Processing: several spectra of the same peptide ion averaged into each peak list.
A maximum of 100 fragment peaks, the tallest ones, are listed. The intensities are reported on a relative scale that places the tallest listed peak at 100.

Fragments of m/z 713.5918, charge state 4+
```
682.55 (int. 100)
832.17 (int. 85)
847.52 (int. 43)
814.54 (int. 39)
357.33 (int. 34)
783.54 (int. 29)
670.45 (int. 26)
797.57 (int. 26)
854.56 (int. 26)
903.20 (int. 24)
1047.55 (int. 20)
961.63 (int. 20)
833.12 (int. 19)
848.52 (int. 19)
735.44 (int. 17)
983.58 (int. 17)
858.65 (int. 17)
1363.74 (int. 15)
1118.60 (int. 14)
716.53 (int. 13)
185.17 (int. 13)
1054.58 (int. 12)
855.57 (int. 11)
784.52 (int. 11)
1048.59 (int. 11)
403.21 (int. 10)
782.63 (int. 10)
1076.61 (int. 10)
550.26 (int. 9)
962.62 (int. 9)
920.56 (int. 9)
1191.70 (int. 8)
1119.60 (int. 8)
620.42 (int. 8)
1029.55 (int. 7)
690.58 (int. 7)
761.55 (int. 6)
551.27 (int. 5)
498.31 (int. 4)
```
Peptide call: VLHHLDVFDDGDLDAAAEALDDM[Oxidation]PIK
Assignment confidence: fairly high
Mods: oxidation on M23
Calculated monoisotopic mass: 2850.3382 Da
Explained intensity: 68%
Fragment ions:
| m/z | ion |
|---|---|
| 185.17 | a2+ |
| 357.33 | y3+ |
| 682.55 | b12++ |
| 783.54 | b22+++ |
| 814.54 | b7+ |
| 832.17 | b15++ |
| 847.52 | y7+ |
| 848.52 | y7+ M+1 |
| 858.65 | b16-H2O++ |
| 903.20 | b17++ |
| 961.63 | b8+ |
| 962.62 | b8+ M+1 |
| 1029.55 | y9-H2O+ |
| 1047.55 | y9+ |
| 1048.59 | y9+ M+1 |
| 1076.61 | b9+ |
| 1118.60 | y10+ |
| 1119.60 | y10+ M+1 |
| 1191.70 | b10+ |
| 1363.74 | b12+ |

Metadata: Taxon: Zea mays. Peptides were fragmented with HCD. Fragment m/z values are accurate only to about 0.5.